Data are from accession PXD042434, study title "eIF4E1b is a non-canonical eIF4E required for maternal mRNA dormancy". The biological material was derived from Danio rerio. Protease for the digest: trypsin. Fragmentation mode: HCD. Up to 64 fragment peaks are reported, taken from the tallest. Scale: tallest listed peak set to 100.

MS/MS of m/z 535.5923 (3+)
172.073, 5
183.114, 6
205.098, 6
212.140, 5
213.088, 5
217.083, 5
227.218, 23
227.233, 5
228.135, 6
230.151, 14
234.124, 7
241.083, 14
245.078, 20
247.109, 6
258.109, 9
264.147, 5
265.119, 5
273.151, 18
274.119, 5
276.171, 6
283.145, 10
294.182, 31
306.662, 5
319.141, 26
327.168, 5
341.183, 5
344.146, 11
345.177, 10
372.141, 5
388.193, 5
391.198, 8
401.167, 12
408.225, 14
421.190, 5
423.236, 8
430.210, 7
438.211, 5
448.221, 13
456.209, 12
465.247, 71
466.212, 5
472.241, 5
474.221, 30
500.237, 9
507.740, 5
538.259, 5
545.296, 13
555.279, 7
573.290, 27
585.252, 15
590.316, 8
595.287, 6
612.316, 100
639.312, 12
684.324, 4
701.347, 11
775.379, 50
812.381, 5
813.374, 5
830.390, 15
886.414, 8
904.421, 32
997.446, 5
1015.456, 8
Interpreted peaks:
y(2) 294.182
y(3) 408.225
y(4) 465.247
y(5) 612.316
y(5)(2+) 306.662
y(6) 775.379
y(6)(2+) 388.193
y(7) 904.421
b(2) 230.151
b(3) 345.177
b(4) 474.221
b(5) 573.290
b(6) 701.347
b(7) 830.390
y(2)-H2O 276.171
y(3)-NH3 391.198
y(4)-NH3 448.221
y(5)-NH3 595.287
y(7)-H2O 886.414
y(8)-NH3 1015.456
y(8)-H2O(2+) 507.740
b(2)-H2O 212.140
b(3)-H2O 327.168
b(4)-H2O 456.209
b(5)-H2O 555.279
b(6)-NH3 684.324
b(7)-H2O 812.381
a(5) 545.296
internal GN 172.073
internal FG 205.098
internal DE-CO 217.083
internal VQ 228.135
internal DE 245.078
internal QE 258.109
internal FGN 319.141
internal DEV 344.146
internal FGNF 466.212
internal KDEV 472.241
Candidate: TKDEVQEYFGNFK, very high
Mods: none
Elemental formula: C73H105N17O24
Monoisotopic mass: 1603.7518 Da
Precursor error: +2.0 ppm
Matched intensity: 74%
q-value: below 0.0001
Protein: Ribosome assembly factor mrt4 (mrto4, Q568C9)
Position in protein: 108-120
Observed mass: 1603.755 Da
Residues whose order the peaks leave open: T1-K2, F12-K13